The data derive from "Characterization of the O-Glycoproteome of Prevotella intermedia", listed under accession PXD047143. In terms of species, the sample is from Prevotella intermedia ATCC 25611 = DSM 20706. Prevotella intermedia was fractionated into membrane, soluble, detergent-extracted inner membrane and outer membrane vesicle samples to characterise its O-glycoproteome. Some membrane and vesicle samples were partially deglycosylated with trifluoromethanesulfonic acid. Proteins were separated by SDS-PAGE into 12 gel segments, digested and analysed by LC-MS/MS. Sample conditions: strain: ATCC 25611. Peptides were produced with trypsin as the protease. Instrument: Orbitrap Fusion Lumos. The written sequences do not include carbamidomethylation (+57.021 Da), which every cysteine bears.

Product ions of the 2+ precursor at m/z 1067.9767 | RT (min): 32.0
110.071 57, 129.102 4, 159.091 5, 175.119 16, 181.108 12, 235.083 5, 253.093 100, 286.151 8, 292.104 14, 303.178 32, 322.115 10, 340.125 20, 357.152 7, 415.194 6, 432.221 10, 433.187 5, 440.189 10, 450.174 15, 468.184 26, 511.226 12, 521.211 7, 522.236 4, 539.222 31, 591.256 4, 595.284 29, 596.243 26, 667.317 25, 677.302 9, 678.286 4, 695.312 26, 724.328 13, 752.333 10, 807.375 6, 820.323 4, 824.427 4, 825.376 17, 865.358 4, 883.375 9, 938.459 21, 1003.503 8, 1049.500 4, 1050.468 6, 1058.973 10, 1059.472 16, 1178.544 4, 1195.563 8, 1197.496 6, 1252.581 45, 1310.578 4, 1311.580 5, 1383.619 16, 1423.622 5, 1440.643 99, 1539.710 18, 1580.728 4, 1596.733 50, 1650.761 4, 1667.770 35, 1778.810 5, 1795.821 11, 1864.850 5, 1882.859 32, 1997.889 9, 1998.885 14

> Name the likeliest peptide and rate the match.
HDSQAGVGMGQELTEYEQR 99%

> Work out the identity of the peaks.
110.07 → Imm-H
175.12 → y1
235.08 → b2-H2O
253.09 → b2
286.15 → y2-NH3
303.18 → y2
322.12 → b3-H2O
340.13 → b3
415.19 → y3-NH3
432.22 → y3
433.19 → b9-H2O++
440.19 → a4
450.17 → b4-H2O
468.18 → b4
511.23 → a5
521.21 → b5-H2O
539.22 → b5
595.28 → y4
596.24 → b6
667.32 → a7
677.30 → b7-H2O
678.29 → b7-NH3
695.31 → b7
724.33 → y5
752.33 → b8
825.38 → y6
865.36 → b9-H2O
883.38 → b9
938.46 → y7
1049.50 → y8-H2O
1050.47 → y8-NH3
1058.97 → precursor-H2O++
1059.47 → precursor-NH3++
1178.54 → y9-NH3
1195.56 → y9
1197.50 → b12
1252.58 → y10
1310.58 → b13
1311.58 → b13 isotope
1383.62 → y11
1423.62 → y12-NH3
1440.64 → y12
1539.71 → y13
1596.73 → y14
1667.77 → y15
1778.81 → y16-NH3
1795.82 → y16
1864.85 → y17-H2O
1882.86 → y17
1997.89 → y18
1998.89 → y18 isotope

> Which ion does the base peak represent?
m/z 253.093 corresponds to b2, i.e. the first 2 residues (HD), charge 1+.

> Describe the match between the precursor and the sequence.
The calculated m/z is 1067.9765, so the error is +0.1 ppm.